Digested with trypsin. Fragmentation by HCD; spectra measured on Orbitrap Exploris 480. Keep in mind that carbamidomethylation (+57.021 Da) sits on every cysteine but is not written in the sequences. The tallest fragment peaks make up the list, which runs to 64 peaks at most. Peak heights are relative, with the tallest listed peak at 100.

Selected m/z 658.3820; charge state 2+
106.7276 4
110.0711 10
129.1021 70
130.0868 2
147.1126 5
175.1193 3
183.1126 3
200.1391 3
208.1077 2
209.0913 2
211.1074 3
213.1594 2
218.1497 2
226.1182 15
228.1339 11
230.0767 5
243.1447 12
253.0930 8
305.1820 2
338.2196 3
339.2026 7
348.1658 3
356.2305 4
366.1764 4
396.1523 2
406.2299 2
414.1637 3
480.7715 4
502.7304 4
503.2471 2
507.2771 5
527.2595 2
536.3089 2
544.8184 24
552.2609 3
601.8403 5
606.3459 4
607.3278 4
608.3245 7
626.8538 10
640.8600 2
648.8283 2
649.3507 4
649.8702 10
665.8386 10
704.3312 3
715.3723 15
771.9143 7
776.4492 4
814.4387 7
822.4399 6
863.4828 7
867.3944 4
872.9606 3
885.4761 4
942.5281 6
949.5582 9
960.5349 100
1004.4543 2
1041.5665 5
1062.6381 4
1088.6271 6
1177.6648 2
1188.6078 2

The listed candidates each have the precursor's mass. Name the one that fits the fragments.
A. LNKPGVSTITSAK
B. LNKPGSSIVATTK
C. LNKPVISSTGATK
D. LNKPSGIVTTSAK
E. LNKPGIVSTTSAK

D, i.e. LNKPSGIVTTSAK. Tally of matched b and y ions: 12 for A, 9 for B, 9 for C, 15 for D and 13 for E.

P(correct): 0.99
Peak identities:
ion	m/z
y1-H2O+	129.1021
y1-NH3+	130.0868
y1+	147.1126
a2+	200.1391
b2-NH3+	211.1074
int(IV)	213.1594
y2+	218.1497
b2+	228.1339
int(NK)	243.1447
y3+	305.1820
b3-H2O+	338.2196
b3-NH3+	339.2026
b3+	356.2305
y4+	406.2299
y10++	480.7715
y5+	507.2771
y11-NH3++	536.3089
y11++	544.8184
y12++	601.8403
y6+	606.3459
precursor-NH3++	649.8702
y8+	776.4492
y9+	863.4828
y10-H2O+	942.5281
y10+	960.5349
y11+	1088.6271
Another precursor seems to contribute: KM(ox)GVAPTISGPSR, charge 2, m/z 658.85; its peaks: y1+ 175.1193, y8+ 814.4387, y9+ 885.4761, y11+ 1041.5665, y12+ 1188.6078